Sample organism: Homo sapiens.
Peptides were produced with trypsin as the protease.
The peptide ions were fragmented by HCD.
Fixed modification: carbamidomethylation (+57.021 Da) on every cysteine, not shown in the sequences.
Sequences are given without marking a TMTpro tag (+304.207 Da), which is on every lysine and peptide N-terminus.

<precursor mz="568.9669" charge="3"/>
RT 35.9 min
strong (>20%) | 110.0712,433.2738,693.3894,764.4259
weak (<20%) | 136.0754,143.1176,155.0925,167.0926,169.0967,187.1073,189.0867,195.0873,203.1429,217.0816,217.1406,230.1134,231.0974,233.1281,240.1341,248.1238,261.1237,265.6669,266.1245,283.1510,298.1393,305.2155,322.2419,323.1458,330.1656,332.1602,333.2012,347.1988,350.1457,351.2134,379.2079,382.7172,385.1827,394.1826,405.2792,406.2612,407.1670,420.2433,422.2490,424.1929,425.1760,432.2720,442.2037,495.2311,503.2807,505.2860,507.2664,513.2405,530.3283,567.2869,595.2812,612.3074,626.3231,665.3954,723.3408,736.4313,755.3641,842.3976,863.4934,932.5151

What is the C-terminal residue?
Threonine (T).

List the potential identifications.
QPYAVSELAGHQT (99%)

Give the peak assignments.
- 110.0712: imm. H
- 136.0754: imm. Y
- 167.0926: GH-CO internal
- 169.0967: VS-H2O internal
- 187.1073: VS internal
- 189.0867: SE-CO internal
- 195.0873: GH internal
- 217.0816: SE internal
- 230.1134: y2-H2O
- 231.0974: y2-NH3
- 233.1281: PY-CO internal
- 248.1238: y2
- 261.1237: PY internal
- 266.1245: HQ internal
- 305.2155: cleaved tag
- 323.1458: GHQ internal
- 330.1656: SEL internal
- 332.1602: PYA internal
- 379.2079: LAGH internal
- 385.1827: y3
- 394.1826: AGHQ internal
- 405.2792: a1
- 424.1929: y4-H2O
- 425.1760: y4-NH3
- 433.2738: b1
- 442.2037: y4
- 495.2311: y5-H2O
- 513.2405: y5
- 530.3283: b2
- 626.3231: y6
- 665.3954: a3
- 693.3894: b3
- 736.4313: a4
- 755.3641: y7
- 764.4259: b4
- 842.3976: y8
- 863.4934: b5
- 932.5151: b6-H2O

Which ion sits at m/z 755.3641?
Ion: y7. m/z: 755.3641. Corresponds to the last 7 residues (ELAGHQT), charge 1+.

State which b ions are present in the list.
b1, b2, b3, b4 and b5.

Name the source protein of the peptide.
Large ribosomal subunit protein uL4 (RPL4, P36578), residues 50 to 62.

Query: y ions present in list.
y2, y3, y4, y5, y6, y7 and y8.